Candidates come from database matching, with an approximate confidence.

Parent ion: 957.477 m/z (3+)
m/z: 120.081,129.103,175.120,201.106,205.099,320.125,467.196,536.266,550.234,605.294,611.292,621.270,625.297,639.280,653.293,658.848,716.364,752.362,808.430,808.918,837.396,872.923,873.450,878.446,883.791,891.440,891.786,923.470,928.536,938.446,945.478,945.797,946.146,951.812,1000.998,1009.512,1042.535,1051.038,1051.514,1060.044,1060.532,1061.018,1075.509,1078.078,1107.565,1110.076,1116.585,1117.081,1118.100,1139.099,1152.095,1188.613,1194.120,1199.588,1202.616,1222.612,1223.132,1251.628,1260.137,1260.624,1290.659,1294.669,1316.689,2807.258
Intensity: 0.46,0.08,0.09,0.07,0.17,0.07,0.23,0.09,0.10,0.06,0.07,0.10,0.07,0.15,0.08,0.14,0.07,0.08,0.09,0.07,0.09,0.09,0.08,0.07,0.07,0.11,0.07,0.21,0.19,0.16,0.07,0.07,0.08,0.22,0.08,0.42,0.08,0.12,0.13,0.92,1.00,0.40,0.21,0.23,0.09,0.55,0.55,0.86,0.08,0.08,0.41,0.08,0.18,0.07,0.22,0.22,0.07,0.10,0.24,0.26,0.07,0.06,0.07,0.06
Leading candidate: FGFDTALTTATEALDKLHTTAESHHR 99%
Calculated mass: 2869.3995 Da
Matched intensity: 60%
Bond coverage: 16 of 25
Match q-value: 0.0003
Observed mass: 2869.409 Da
Termini: one end was not made by the enzyme
Marked peaks:
m/z 175.120: y1 +R
m/z 536.266: y4 +SHH
m/z 837.396: y7 +TAE
m/z 938.446: y8 +T
m/z 1075.509: y9 +H
m/z 1316.689: y11 +KL
m/z 658.848: y11(2+)
m/z 716.364: y12(2+) +D
m/z 808.430: y14(2+) +AL
m/z 923.470: y16(2+) +TE
m/z 1009.512: y18(2+) +TA
m/z 1060.044: y19(2+) +T
m/z 1116.585: y20(2+) +L
m/z 1152.095: y21(2+) +A
m/z 1202.616: y22(2+) +T
m/z 1260.137: y23(2+) +D
m/z 205.099: b2 +FG
m/z 467.196: b4 +FD
m/z 639.280: b6 +TA
m/z 752.362: b7 +L
m/z 1000.998: y18-NH3(2+)
m/z 1051.038: y19-H2O(2+)
m/z 1051.514: y19-NH3(2+)
m/z 1107.565: y20-H2O(2+)
m/z 1194.120: y22-NH3(2+)
m/z 1251.628: y23-NH3(2+)
m/z 550.234: b5-H2O
m/z 621.270: b6-H2O
m/z 951.812: p-NH3(3+)
m/z 320.125: int(GFD)
m/z 120.081: Imm-F
m/z 1117.081: y20(2+) isotope

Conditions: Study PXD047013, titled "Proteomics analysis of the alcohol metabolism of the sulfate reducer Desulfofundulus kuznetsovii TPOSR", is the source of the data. Sample source (organism): Desulfofundulus sp. TPOSR. Sample details: strain: TPOSR (DSM 110707); genome: GCF_011393055.1; material: cells; treatment: lactate (20 mM) as electron donor; time: mid-exponential phase. The digestion used trypsin. Instrument = Orbitrap Exploris 480; fragmentation = HCD.